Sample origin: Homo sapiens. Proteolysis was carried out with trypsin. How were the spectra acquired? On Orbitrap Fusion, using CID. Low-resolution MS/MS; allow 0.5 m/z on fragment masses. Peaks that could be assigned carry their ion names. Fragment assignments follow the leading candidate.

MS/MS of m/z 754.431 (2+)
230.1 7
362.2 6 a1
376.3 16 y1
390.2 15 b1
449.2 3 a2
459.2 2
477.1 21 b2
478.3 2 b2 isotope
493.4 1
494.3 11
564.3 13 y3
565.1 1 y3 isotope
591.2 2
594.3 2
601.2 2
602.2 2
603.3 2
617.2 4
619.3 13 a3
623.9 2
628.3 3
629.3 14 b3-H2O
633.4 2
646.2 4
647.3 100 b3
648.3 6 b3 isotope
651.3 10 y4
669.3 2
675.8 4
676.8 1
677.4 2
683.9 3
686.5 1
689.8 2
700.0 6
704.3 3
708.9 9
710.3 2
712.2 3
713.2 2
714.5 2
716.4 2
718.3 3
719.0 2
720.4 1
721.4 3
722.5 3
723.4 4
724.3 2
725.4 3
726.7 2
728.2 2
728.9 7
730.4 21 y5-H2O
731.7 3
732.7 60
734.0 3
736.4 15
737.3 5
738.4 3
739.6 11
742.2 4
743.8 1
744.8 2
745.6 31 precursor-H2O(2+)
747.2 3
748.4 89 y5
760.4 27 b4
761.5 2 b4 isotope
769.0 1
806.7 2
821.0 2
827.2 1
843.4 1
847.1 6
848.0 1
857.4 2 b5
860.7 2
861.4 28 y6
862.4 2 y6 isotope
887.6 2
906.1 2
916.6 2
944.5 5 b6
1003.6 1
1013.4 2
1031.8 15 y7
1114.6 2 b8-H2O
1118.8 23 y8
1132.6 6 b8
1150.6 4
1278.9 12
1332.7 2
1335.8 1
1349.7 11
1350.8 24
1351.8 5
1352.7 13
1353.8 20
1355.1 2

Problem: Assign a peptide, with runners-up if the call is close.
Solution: (tmt)-C(cam)SK(ac)LPSSTK(tmt)
How sure: confident

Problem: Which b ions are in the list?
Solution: b1, b2, b3, b4, b5, b6 and b8.

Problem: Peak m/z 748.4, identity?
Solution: Identity of m/z 748.4: y5 - the last 5 residues (PSSTK), charge 1+.

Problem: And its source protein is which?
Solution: E3 ubiquitin-protein ligase Jade-2 (JADE2, Q9NQC1), residues 30 to 38.